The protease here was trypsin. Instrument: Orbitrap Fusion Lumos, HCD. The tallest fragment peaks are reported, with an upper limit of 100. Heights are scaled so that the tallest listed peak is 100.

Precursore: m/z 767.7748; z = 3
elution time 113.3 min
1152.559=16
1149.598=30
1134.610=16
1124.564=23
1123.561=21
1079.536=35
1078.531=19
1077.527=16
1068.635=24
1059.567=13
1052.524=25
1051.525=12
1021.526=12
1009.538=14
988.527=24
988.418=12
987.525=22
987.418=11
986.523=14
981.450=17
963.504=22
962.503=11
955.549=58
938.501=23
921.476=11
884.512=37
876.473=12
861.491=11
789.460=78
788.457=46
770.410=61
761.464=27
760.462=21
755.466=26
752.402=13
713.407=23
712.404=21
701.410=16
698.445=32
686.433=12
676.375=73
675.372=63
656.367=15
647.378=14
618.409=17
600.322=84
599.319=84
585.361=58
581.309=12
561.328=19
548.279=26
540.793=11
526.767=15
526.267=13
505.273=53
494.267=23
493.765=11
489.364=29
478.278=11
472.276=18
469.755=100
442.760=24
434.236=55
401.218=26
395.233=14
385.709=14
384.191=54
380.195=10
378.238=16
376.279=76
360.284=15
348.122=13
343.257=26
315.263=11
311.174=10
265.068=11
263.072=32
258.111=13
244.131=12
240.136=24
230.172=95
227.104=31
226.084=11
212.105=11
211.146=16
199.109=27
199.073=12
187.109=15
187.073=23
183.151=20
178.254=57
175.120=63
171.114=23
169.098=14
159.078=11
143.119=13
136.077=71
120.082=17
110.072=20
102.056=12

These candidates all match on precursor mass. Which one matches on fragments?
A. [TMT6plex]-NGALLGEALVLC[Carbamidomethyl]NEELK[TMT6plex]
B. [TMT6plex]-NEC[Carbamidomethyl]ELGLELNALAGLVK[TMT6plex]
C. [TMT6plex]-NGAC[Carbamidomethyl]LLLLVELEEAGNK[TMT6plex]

[TMT6plex]-NGALLGEALVLC[Carbamidomethyl]NEELK[TMT6plex], choice A.

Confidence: 99%
Ion assignments: y1 (376.279) | y2 (489.364) | y3 (618.409) | y5 (861.491) | y6 (1021.526) | y7 (1134.610) | b3 (472.276) | b4 (585.361) | b5 (698.445) | b6 (755.466) | b7 (884.512) | b8 (955.549) | b9 (1068.635) | Imm-E (102.056) | whole tag (230.172)